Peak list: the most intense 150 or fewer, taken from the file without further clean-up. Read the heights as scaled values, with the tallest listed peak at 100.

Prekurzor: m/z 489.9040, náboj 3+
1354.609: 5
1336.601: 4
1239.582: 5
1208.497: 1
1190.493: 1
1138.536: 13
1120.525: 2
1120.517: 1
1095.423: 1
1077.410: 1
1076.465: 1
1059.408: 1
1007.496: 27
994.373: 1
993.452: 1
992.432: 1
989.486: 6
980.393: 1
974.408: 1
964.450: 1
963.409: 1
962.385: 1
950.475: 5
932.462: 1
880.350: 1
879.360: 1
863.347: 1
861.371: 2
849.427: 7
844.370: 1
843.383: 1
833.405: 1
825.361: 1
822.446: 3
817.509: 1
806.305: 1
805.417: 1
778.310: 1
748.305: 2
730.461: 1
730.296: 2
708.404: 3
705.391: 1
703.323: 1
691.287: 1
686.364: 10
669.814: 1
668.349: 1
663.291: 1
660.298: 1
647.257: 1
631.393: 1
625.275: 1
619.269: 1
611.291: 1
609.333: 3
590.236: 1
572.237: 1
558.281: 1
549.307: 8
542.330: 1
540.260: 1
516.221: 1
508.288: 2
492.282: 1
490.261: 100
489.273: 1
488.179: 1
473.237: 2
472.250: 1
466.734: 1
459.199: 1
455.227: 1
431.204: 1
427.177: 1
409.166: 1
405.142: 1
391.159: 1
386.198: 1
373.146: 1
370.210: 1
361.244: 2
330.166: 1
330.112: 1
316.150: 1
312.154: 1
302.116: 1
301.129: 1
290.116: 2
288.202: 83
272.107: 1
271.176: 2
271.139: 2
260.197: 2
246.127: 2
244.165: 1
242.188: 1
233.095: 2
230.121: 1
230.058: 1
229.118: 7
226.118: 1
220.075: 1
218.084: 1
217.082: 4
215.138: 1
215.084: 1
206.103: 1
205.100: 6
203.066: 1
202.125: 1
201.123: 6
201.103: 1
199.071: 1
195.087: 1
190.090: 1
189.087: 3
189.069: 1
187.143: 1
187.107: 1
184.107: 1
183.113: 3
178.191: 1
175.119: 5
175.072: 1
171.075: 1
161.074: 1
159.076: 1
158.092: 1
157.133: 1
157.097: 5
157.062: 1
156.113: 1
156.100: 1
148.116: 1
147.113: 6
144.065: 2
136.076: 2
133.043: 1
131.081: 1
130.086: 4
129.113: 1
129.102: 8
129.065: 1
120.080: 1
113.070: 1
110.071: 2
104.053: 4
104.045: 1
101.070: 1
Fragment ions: y9 (1007.496), y10 (1138.536), y6 (686.364), y5 (549.307), y1-H2O (129.102), y7 (849.427), b2 (229.118), y1 (147.113), a2 (201.123), TM-CO internal (205.100), y9-H2O (989.486), y8 (950.475), y12 (1354.609), y11 (1239.582), y12-H2O (1336.601), DT internal (217.082), y1-NH3 (130.086), imm(M) (104.053), DT-CO internal (189.087), y2 (260.197), TMG internal (290.116), y10-H2O (1120.525), imm(H) (110.071), y3 (361.244), imm(Y) (136.076), TM internal (233.095), y4 (492.282), DT-H2O internal (199.071), TMG-H2O internal (272.107), b3 (330.166), GTYH internal (459.199), y11-H2O²⁺ (611.291), TM-CO internal iso1 (206.103), TL-CO internal (187.143), YH internal (301.129), b3-H2O (312.154), y8-H2O²⁺ (466.734), b2 iso1 (230.121), y6-H2O (668.349), GT internal (159.076), DTMG internal (405.142), HGMT internal (427.177), a2 iso1 (202.125), b11-H2O (1190.493), b6 (619.269), TM-H2O internal (215.084), TL internal (215.138), y8-H2O (932.462), MG internal (189.069), DT-CO internal iso1 (190.090), y1 iso1 (148.116), HG internal (195.087), y2-H2O (242.188), b11 (1208.497), DT internal iso1 (218.084), MG-CO internal (161.074), GT-CO internal (131.081)
Assignment: IDTMGTYHGMTLK 99%
Theoretical neutral mass: 1466.6898 Da; Intensity explained: 38%; Backbone bonds with an ion: 12 of 12

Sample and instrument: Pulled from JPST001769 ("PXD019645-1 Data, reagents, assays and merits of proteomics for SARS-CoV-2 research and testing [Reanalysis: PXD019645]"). The protease here was trypsin. Mass spectrometer: Orbitrap Fusion Lumos.